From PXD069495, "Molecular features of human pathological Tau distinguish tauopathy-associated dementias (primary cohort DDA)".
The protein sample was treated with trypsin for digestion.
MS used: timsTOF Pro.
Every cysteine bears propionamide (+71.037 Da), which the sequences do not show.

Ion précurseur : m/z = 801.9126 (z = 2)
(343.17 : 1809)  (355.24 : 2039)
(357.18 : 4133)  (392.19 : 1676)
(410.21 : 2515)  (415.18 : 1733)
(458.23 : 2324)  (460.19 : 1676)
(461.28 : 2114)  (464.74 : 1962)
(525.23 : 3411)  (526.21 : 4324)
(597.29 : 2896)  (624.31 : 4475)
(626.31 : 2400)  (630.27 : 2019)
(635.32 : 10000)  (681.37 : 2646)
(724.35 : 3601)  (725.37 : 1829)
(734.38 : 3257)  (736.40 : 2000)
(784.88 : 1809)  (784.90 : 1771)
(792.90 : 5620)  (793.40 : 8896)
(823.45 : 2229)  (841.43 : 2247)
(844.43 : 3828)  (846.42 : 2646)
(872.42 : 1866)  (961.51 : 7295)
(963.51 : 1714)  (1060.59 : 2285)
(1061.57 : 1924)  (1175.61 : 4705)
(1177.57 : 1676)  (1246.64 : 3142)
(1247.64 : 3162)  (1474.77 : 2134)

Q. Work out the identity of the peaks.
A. 461.28 -> y4 | 635.32 -> y5 | 734.38 -> y6 | 961.51 -> y8 | 1060.59 -> y9 | 1175.61 -> y10 | 1246.64 -> y11 | 1474.77 -> y13 | 357.18 -> b3 | 844.43 -> y7-H2O | 410.21 -> b4-H2O | 525.23 -> b5-H2O | 526.21 -> b5-NH3 | 624.31 -> b6-H2O | 724.35 -> b7-NH3 | 792.90 -> p-H2O++ | 793.40 -> p-NH3++ | 415.18 -> int DLAD | 460.19 -> int VCEG | 1247.64 -> y11 isotope

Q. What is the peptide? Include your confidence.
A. QDLADVVQVCEGKK (very strong, 99%)

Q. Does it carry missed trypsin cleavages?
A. Cleavage was missed after K13, for a total of 1.

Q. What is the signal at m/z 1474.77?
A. Ion y13 is the peak at m/z 1474.77: the last 13 residues (DLADVVQVCEGKK), charge 1+.